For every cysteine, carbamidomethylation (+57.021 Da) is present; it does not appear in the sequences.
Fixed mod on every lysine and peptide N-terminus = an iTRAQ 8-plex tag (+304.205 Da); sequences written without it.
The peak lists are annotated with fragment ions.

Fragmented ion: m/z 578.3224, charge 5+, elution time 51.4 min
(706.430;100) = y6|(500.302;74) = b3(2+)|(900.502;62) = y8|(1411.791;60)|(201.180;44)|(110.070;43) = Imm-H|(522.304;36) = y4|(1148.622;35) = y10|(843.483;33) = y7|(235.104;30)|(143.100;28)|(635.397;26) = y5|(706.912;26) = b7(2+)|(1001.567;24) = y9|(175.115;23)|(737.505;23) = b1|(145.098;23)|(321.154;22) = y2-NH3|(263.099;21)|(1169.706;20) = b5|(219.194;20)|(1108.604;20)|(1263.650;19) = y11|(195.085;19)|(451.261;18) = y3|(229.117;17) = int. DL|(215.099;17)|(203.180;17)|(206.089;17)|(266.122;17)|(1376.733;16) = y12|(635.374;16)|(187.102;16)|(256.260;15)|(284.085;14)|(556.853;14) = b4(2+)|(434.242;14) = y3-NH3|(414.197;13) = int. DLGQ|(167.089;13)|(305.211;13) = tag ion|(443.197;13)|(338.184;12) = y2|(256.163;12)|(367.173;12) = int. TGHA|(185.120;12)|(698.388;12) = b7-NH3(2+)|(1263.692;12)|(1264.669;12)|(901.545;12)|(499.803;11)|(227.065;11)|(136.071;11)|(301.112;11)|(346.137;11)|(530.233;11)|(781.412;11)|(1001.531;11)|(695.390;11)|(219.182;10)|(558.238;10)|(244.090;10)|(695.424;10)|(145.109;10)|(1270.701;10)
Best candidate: KFDLGQDVIDFTGHALALYR, probability 99%
Modifications: only the fixed ones
Theoretical neutral mass: 2886.5853 Da
Precursor mass error: -3.4 ppm
Cleavages seen: 16 of 19
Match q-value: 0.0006
Protein's organism: Mus musculus
Measured neutral mass: 2886.576 Da
Order not shown by the fragments: F2-D3, Q6-D7, Y19-R20

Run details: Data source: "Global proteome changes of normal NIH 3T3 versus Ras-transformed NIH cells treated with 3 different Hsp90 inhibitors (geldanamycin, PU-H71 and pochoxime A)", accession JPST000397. Taxon: Mus musculus. Recorded for this sample: material: cultured fibroblast cells; time: 24 h treatment; medium: DMEM with 10% fetal bovine serum; mixed in run: normal NIH-3T3 and Ras-transformed NIH-3T3 cells treated with vehicle (DMSO), geldanamycin, PU-H71 or pochoxime A. Peptides were produced with trypsin as the protease. The measurements were made on TripleTOF 5600.